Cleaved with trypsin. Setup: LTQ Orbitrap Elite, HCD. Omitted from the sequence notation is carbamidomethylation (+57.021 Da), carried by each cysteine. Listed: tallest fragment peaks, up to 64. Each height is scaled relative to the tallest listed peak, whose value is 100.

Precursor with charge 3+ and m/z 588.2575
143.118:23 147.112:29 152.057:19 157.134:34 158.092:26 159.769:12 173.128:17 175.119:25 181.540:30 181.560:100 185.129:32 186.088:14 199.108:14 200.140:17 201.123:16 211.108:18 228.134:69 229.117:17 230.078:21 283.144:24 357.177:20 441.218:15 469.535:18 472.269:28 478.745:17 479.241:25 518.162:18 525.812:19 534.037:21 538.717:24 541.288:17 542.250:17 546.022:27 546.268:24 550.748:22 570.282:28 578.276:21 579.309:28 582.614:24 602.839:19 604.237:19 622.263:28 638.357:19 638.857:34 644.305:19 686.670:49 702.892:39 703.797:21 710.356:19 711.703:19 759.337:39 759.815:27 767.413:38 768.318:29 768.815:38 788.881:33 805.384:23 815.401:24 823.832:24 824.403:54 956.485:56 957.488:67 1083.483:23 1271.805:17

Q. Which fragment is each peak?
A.
- 147.112: y1
- 200.140: a2
- 211.108: b2-NH3
- 228.134: b2
- 357.177: b3
- 441.218: y3
- 469.535: y10+++
- 542.250: y8++
- 578.276: y4
- 622.263: y9++
- 703.797: y10++
- 768.318: y11++
- 768.815: y11++ 13C
- 823.832: y12-NH3++
- 1083.483: y8

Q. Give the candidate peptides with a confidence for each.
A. VQEYCYDNIHFM(ox)K - 99%